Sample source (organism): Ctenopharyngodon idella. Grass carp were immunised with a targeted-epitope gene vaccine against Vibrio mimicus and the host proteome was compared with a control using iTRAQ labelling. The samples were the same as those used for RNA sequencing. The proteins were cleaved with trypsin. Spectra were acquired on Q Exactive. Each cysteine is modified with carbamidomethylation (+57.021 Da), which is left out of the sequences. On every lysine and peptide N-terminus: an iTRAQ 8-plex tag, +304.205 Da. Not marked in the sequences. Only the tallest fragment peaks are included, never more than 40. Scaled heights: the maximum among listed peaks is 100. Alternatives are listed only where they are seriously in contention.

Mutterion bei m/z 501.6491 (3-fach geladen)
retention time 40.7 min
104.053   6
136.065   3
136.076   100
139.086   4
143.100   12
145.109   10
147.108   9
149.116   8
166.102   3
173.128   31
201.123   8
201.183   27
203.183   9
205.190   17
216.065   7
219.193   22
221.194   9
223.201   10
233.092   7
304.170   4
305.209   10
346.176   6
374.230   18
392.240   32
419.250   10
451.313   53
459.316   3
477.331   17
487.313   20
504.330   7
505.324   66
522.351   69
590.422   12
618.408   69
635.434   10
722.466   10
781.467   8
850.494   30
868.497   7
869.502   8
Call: SLLYSIAK (99%)
Modifications: only the fixed ones; Molecular formula: C56[13C]14H119N15[15N]2O18; Monoisotopic mass: 1501.9329 Da; Protein: Malate dehydrogenase (MDH, B2LRS9); Position in protein: 19-26; Order taken from the database: none
Annotated peaks: imm(Y) (136.076); int(SI-CO) (173.128); int(SI) (201.123); intact tag (305.209); b1 (392.240); y1 (451.313); a2 (477.331); b2-H2O (487.313); b2 (505.324); y2 (522.351); b3 (618.408); y3 (635.434); y4 (722.466); b4 (781.467); b5-H2O (850.494); b5 (868.497); b5 iso1 (869.502)